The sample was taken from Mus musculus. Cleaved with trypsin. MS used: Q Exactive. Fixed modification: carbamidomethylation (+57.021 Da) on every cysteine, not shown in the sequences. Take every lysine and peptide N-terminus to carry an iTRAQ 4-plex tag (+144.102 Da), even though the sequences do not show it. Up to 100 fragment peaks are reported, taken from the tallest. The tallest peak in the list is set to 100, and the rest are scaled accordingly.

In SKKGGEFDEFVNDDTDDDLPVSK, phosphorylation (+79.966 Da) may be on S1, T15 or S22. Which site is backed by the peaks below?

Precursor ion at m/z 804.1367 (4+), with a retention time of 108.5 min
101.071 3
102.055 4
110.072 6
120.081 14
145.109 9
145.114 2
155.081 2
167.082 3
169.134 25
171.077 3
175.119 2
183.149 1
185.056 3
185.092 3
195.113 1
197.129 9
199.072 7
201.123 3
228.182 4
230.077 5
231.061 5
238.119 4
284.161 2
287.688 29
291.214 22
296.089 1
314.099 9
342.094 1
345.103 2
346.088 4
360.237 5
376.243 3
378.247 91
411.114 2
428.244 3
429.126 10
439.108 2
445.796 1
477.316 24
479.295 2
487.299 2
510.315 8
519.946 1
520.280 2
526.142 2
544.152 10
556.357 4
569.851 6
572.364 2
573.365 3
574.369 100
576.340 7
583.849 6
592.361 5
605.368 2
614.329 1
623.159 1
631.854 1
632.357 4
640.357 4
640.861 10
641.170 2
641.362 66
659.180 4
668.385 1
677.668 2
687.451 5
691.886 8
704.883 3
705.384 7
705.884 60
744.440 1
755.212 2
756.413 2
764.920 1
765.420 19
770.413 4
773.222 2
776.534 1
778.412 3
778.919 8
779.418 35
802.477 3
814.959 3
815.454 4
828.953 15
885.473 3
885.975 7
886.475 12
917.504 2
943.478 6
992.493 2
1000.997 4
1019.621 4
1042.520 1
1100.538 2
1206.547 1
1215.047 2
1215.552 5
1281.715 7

T15, not S22, is consistent with y4++ at 287.688, y2+ at 378.247 and y4+ at 574.369. Modification at T15 explains b8++ at 641.362, b9++ at 705.884 and b10++ at 779.418; modification at S1 does not. The answer is T15, corresponding to SKKGGEFDEFVNDDT(ph)DDDLPVSK.

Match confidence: 0.99
Matched peaks:
102.055 → immonium E
120.081 → immonium F
145.109 → whole tag
169.134 → internal-PV-CO
197.129 → internal-PV
230.077 → internal-ND
231.061 → internal-DD
284.161 → internal-PVS
287.688 → y4++
291.214 → y1+
345.103 → internal-NDD
346.088 → internal-DDD
360.237 → y2-H2O+
378.247 → y2+
445.796 → b5++
477.316 → y3+
510.315 → b6++
519.946 → b10+++
520.280 → b10+++ isotope
556.357 → y4-H2O+
574.369 → y4+
583.849 → b7++
632.357 → b8-H2O++
641.362 → b8++
687.451 → y5+
705.884 → b9++
770.413 → b10-H2O++
776.534 → b3+
779.418 → b10++
802.477 → y6+
828.953 → b11++
885.975 → b12++
886.475 → b12++ isotope
917.504 → y7+
943.478 → b13++
992.493 → b14-NH3++
1000.997 → b14++
1019.621 → b6+
1042.520 → b15-H3PO4++
1206.547 → b17++
1215.047 → b18-H3PO4++
1281.715 → b8+